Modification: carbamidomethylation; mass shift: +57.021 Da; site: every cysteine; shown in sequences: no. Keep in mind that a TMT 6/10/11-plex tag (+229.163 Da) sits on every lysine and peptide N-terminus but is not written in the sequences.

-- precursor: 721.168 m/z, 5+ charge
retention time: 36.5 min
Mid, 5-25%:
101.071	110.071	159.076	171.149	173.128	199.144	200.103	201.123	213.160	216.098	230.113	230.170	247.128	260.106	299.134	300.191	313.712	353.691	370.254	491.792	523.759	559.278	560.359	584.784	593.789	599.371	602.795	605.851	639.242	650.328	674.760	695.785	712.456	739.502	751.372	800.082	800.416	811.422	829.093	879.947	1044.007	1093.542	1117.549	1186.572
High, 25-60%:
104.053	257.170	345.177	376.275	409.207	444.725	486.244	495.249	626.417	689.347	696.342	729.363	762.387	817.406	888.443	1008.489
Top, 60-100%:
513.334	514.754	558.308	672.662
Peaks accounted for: 376.275 -> y1, 513.334 -> y2, 257.170 -> y2^2+, 626.417 -> y3, 313.712 -> y3^2+, 739.502 -> y4, 370.254 -> y4^2+, 605.851 -> y9^2+, 811.422 -> y12^2+, 879.947 -> y13^2+, 1008.489 -> y15^2+, 672.662 -> y15^3+, 1044.007 -> y16^2+, 696.342 -> y16^3+, 1093.542 -> y17^2+, 729.363 -> y17^3+, 762.387 -> y18^3+, 800.082 -> y19^3+, 829.093 -> y20^3+, 558.308 -> b3, 689.347 -> b4, 817.406 -> b5, 888.443 -> b6, 1117.549 -> b9, 1186.572 -> b10-H2O, 159.076 -> int TG, 171.149 -> int VV-CO, 173.128 -> int SI-CO, 199.144 -> int VV, 200.103 -> int QA, 201.123 -> int SI, 213.160 -> int IV, 216.098 -> int GAS, 230.113 -> int ATG, 260.106 -> int QM, 300.191 -> int SIV, 101.071 -> immonium Q, 104.053 -> immonium M, 110.071 -> immonium H, 230.170 -> tag ion, 800.416 -> y19^3+ isotope
Sequence: AEQMQATGASIVVAPCHNCHGGLEDIIHK (very high, 99%)
Formula: C147[13C]8H251N43[15N]2O47S3 | Calculated mass: 3600.8005 Da | Cleavages seen: 17 of 28 | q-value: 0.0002 | Protein match: (Fe-S)-binding protein (DQK91_09065, A0A6P1ZGE9) | Protein's organism: Oceanidesulfovibrio marinus | Neutral mass: 3600.804 Da

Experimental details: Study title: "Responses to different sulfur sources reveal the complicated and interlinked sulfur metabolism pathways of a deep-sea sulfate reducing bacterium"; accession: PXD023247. Taxon: Oceanidesulfovibrio marinus. Experimental condition: run type: fraction series; strain: CS1; material: cells. Proteolysis was carried out with trypsin. Tandem mass spectra were obtained on Q Exactive Plus by means of HCD fragmentation.